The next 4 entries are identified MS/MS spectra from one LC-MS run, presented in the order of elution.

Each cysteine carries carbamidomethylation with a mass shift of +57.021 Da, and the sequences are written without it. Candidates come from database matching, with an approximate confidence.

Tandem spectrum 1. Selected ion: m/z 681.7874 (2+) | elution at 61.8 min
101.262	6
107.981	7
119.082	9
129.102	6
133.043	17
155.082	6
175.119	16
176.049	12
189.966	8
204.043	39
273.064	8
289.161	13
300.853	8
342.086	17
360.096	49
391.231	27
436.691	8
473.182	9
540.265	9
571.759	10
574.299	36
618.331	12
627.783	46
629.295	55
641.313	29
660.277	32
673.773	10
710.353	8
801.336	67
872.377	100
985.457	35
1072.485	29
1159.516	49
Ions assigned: 175.119 (y1), 289.161 (y2), 540.265 (y4), 641.313 (y5), 801.336 (y6), 872.377 (y7), 436.691 (y7 2+), 985.457 (y8), 1072.485 (y9), 1159.516 (y10), 204.043 (b1), 571.759 (y10-NH3 2+), 273.064 (b2-H2O), 360.096 (b3-H2O), 473.182 (b4-H2O), 176.049 (a1), 133.043 (C(cam) immonium)
Candidates:
1) [+43.0058]-CSSLACTNHNR (99%)
Mods: carbamylation on the N-terminus; Bond coverage: 9 of 10

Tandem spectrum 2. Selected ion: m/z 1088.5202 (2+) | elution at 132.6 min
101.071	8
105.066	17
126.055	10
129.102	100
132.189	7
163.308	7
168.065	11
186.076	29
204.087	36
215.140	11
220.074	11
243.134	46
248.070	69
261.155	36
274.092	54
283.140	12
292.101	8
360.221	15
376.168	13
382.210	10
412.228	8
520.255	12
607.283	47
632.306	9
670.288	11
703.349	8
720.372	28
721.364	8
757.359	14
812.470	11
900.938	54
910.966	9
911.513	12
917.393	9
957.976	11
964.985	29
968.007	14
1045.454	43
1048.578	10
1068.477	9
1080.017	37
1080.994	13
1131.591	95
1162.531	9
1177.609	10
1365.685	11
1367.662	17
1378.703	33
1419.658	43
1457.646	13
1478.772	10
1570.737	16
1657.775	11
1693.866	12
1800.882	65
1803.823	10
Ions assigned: 261.155 (y2), 360.221 (y3), 520.255 (y4), 607.283 (y5), 720.372 (y6), 1131.591 (y11), 1419.658 (y13), 1800.882 (y17), 900.938 (y17 2+), 964.985 (y18 2+), 248.070 (b2), 376.168 (b3), 757.359 (b7), 917.393 (b8), 1045.454 (b9), 129.102 (y1-H2O), 703.349 (y6-NH3), 220.074 (a2), 1080.017 (precursor-NH3 2+), 283.140 (internal PGQ), 382.210 (internal PGQV), 101.071 (Q immonium)
Candidates:
1) SCKPGQVCQPSGGILSCVNK (99%)
Mods: only the fixed ones; Bond coverage: 10 of 19

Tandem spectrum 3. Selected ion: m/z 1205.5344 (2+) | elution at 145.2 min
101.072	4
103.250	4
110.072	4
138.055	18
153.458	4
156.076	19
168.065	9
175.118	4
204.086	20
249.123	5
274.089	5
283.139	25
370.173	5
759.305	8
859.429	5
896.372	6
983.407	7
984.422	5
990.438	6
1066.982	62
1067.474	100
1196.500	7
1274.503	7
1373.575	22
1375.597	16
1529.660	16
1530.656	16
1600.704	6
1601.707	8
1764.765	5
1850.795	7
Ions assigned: 156.076 (y1), 759.305 (y6), 896.372 (y7), 983.407 (y8), 1274.503 (y10), 1373.575 (y11), 1529.660 (y13), 1600.704 (y14), 1850.795 (y16), 1066.982 (y19 2+), 990.438 (b18-NH3 2+), 249.123 (a2), 1196.500 (precursor-NH3 2+), 283.139 (internal PGQ), 101.072 (Q immonium), 110.072 (H immonium), 1067.474 (y19 2+ 13C), 1530.656 (y13 13C), 1601.707 (y14 13C)
Candidates:
1) FEPGQSYAGVVQYSHSQMQEH via the M+1 peak (90%)
Mods: none; Bond coverage: 10 of 20

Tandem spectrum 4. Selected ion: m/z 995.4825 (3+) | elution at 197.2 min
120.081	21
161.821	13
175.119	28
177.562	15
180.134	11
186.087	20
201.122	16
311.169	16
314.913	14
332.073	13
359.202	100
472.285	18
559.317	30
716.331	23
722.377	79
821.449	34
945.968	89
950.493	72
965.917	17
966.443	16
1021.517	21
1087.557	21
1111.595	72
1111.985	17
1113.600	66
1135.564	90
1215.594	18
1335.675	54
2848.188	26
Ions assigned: 175.119 (y1), 359.202 (y3), 472.285 (y4), 559.317 (y5), 722.377 (y6), 821.449 (y7), 950.493 (y8), 1021.517 (y9), 1135.564 (y10), 1335.675 (y12), 716.331 (b7), 186.087 (internal NA), 201.122 (internal LS)
Candidates:
1) VGNNPYATTEGNSTELSINAEVYSLPSR via the M+1 peak (90%)
Mods: none; Bond coverage: 11 of 27

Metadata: Sample organism: Homo sapiens. Experimental condition: fraction: 05. The technique used to fragment the peptides was HCD.